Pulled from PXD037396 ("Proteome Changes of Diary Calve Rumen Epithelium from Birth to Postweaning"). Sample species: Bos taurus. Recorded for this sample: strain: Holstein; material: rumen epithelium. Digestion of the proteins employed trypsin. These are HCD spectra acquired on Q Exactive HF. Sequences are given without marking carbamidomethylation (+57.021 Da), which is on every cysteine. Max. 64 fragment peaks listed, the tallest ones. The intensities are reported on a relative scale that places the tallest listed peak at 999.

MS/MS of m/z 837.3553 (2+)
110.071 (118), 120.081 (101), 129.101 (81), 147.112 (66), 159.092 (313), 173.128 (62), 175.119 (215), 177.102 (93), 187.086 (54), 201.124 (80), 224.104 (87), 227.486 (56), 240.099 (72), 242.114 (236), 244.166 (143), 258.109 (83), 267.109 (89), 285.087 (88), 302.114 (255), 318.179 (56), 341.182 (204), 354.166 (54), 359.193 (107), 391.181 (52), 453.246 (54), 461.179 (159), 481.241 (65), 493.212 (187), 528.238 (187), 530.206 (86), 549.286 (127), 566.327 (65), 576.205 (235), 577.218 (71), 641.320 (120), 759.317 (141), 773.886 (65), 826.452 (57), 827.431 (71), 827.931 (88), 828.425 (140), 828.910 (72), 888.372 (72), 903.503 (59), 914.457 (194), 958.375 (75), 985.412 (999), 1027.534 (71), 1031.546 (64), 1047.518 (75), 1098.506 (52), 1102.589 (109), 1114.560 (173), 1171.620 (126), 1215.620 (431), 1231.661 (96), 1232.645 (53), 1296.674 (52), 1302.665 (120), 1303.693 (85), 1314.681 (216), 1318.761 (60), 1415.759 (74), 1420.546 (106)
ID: [Gln->pyro-Glu]-QYWDIPEGTECHR
How sure: almost certain, 99%
Modified residues: cyclisation to pyroglutamate on the N-terminus; Molecular formula: C73H100N20O24S; Mass error: +1.2 ppm; Matched intensity: 31%; Bond coverage: 6 of 12; Species: Bos taurus; Observed mass: 1672.696 Da; Residues whose order the peaks leave open: Q1-W3, G8-H12
Annotated peaks: imm(H) 110.07, imm(W) 159.09, y1 175.12, b3 461.18, y8²⁺ 493.21, b4 576.21, y6 759.32, y7 888.37, y8 985.41, y9 1098.51
Probable second peptide in the scan: GTTVVTSLSSVLHDEK [z=2] - y1 147.11, b4 359.19, y3 391.18, y4 528.24, y5 641.32, y8 914.46, y9 1027.53, y11 1215.62, y12 1314.68